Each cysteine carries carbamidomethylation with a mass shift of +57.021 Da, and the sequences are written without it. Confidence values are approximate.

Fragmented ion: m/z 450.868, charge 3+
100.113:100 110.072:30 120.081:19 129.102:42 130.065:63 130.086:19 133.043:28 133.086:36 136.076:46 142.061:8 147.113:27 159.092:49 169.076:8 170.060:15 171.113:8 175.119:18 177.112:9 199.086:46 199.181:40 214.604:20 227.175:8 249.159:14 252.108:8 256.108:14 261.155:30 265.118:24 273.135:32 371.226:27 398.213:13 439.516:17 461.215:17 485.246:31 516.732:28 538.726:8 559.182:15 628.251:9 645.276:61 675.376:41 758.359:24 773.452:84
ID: NWEYLCSHNK
ID confidence: 0.99
Modified residues: only the fixed ones | Formula: C59H83N17O18S | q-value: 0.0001 | From protein: Protein angel homolog 2 (Angel2, Q8K1C0) | Observed mass: 1349.582 Da | Residues the ladder does not order: N1-E3
Ion assignments: 110.072: imm H, 129.102: y1-H2O, 130.086: y1-NH3, 133.043: imm C(cam), 136.076: imm Y, 147.113: y1, 159.092: imm W, 261.155: y2, 273.135: a2, 398.213: y3, 461.215: y7^2, 485.246: y4, 516.732: y8-H2O^2, 628.251: y5-NH3, 645.276: y5, 758.359: y6

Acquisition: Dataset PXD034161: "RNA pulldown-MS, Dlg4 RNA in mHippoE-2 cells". The sample originates from Mus musculus. Recorded for this sample: strain: mHippoE-2; material: hippocampal cell line lysate; extract: RNA pulldown, streptavidin-agarose, biotin elution. Digested with trypsin. Tandem mass spectra were obtained on Q Exactive HF.